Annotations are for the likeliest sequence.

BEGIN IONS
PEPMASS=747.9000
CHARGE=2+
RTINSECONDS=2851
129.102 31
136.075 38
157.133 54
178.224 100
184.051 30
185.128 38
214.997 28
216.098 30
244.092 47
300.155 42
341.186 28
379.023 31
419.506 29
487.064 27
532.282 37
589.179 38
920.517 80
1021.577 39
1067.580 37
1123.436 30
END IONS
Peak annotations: 920.52 -> y8; 1067.58 -> y9 +F; 185.13 -> b2 +AL; 300.16 -> b3 +D; 129.10 -> y1-H2O; 157.13 -> a2; 136.08 -> Imm-Y
ID: ALDQFYQANLIAK (probable)
Theoretical neutral mass: 1493.7878 Da
Error: -1.6 ppm
Intensity explained: 39%
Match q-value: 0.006
Protein match: Cell division protein FtsX (MSMEG_2090, A0QU62)
Species: Mycolicibacterium smegmatis
Measured neutral mass: 1493.785 Da
Stretches of unproven order: A1-L2, Y6-K13

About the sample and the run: Sample: Mycolicibacterium smegmatis. The protein sample was treated with trypsin for digestion. The mass spectrometer used was Orbitrap Fusion Lumos, with HCD as the fragmentation method.